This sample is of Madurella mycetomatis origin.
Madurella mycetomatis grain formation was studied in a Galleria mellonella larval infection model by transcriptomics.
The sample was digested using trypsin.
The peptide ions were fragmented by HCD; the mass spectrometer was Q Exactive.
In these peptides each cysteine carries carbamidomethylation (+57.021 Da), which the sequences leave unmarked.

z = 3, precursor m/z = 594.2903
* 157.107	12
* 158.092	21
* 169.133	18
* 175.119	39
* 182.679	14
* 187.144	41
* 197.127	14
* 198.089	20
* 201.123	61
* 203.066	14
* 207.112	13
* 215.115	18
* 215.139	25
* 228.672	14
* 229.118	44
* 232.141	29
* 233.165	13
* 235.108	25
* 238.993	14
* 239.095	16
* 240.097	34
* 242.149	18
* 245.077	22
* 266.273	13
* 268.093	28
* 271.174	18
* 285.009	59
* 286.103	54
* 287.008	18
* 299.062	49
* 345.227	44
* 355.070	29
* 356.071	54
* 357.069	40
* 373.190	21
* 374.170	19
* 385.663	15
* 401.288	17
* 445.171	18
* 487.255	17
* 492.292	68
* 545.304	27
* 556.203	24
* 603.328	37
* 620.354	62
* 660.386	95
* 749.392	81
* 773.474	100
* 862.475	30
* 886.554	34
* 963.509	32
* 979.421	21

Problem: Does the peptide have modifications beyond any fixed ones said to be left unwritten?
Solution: No modifications to list.

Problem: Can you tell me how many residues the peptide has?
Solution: A total of 16 residues.

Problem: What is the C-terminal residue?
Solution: Arginine, symbol R.

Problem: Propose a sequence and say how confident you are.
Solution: GGSQDEMLTLEQFLGR [confident, 99%]

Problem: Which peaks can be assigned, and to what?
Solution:
mz,ion
749.39,y6
492.29,y4
620.35,y5
345.23,y3
175.12,y1
603.33,y5-NH3
963.51,y8
862.48,y7
232.14,y2
556.20,b6-H2O
158.09,y1-NH3
215.12,y2-NH3
445.17,b5
157.11,y1-H2O

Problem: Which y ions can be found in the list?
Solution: y1, y2, y3, y4, y5, y6, y7 and y8.